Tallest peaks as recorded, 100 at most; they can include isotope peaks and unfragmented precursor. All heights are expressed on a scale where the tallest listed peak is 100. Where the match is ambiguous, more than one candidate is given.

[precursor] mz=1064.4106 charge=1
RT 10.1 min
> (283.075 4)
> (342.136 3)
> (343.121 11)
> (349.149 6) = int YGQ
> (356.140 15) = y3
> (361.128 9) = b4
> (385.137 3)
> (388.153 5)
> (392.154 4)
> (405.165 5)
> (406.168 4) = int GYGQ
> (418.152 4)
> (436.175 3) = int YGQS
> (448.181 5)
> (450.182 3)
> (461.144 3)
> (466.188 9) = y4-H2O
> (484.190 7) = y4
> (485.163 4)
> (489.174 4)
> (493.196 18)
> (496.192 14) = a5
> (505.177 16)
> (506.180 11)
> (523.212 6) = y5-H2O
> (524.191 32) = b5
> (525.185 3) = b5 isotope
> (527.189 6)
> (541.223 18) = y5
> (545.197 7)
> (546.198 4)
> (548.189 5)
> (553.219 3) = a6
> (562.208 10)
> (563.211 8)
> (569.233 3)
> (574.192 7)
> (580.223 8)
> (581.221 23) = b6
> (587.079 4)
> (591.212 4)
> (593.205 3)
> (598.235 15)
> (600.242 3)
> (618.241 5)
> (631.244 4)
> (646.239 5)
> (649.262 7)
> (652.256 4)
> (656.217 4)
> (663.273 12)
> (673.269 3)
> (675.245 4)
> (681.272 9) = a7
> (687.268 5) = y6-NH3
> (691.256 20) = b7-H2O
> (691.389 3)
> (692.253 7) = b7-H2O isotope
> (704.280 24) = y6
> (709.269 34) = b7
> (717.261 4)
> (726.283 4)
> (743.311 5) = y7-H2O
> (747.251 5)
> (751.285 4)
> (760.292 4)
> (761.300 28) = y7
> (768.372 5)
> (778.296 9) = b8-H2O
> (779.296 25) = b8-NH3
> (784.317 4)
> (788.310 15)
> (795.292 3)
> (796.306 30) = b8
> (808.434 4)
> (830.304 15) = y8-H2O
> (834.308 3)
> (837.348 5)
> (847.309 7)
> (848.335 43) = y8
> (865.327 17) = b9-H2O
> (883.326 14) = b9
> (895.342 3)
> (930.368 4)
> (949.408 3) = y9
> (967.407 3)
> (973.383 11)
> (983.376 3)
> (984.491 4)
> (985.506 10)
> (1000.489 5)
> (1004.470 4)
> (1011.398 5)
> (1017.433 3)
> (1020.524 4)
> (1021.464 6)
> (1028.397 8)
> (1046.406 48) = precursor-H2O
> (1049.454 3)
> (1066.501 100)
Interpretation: DTSGYGQSSY (99%)
PTMs: none | Calculated mass: 1063.4094 Da | Precursor mass error: -5.7 ppm | Backbone bonds with an ion: 9 of 9 | From protein: RNA-binding protein FUS (FUS, P35637) | Location: 46-55 | Neutral mass: 1063.403 Da

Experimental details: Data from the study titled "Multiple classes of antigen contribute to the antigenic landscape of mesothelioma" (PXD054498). organism=Homo sapiens. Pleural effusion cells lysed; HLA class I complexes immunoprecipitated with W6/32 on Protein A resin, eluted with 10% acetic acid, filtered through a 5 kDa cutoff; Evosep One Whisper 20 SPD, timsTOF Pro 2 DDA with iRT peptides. No enzymatic digestion preceded the measurement of these peptides. Instrument for these spectra: Bruker Daltonics timsTOF series.